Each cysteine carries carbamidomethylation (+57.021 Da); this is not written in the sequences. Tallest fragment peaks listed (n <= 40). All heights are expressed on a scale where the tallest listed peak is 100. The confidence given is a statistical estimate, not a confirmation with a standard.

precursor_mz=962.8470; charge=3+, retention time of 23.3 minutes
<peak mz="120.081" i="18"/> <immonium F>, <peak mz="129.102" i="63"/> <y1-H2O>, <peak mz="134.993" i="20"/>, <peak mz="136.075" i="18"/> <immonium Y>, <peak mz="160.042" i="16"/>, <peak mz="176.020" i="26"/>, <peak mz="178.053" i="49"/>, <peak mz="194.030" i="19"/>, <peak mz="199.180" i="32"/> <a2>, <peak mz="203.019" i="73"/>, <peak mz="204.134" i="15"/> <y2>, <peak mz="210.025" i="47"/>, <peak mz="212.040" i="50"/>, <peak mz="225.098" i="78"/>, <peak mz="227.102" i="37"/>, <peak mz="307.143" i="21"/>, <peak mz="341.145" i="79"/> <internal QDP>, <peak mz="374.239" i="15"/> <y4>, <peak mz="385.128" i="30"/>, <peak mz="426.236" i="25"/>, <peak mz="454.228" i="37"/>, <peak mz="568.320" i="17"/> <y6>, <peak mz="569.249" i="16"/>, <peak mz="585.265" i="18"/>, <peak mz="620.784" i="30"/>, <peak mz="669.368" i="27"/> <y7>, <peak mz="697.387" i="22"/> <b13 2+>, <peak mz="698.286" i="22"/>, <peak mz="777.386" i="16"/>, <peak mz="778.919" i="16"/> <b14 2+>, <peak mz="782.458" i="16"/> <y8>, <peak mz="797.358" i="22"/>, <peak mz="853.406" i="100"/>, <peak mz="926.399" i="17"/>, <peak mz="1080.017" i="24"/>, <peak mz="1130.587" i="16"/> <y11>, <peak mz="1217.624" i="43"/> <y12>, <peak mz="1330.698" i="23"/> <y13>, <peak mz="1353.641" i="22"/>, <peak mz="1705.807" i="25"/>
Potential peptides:
* LIKEAGKQDPELAYISSNFITGHGIGK (highly likely, 90%)
Modifications: none
Elemental formula: C130H208N34O40
Theoretical neutral mass: 2885.5287 Da
Share of listed intensity explained: 33%
Backbone bonds with an ion: 9 of 26
Source protein: Endoribonuclease Dicer (Dicer1, Q8R418)
Measured neutral mass: 2885.519 Da
Residues the ladder does not order: L1-A13, S17-F19, G22-H23, G24-I25, G26-K27

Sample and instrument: Species: Mus musculus. Anti-DICER or rabbit IgG immunoprecipitation from 17–18 dpp testis lysate, on-bead trypsin digestion; Easy-nLC1200 C18 nanoLC, 30 min gradient, Q Exactive HF-X data-dependent HCD top10; Mascot/Proteome Discoverer search. Sample details: material: testis lysate; time: 17-18 days postpartum; treatment: anti-DICER immunoprecipitation; extract: immunoprecipitate, on-bead trypsin digest. Cleavage enzyme: trypsin. Setup: Q Exactive HF-X, HCD.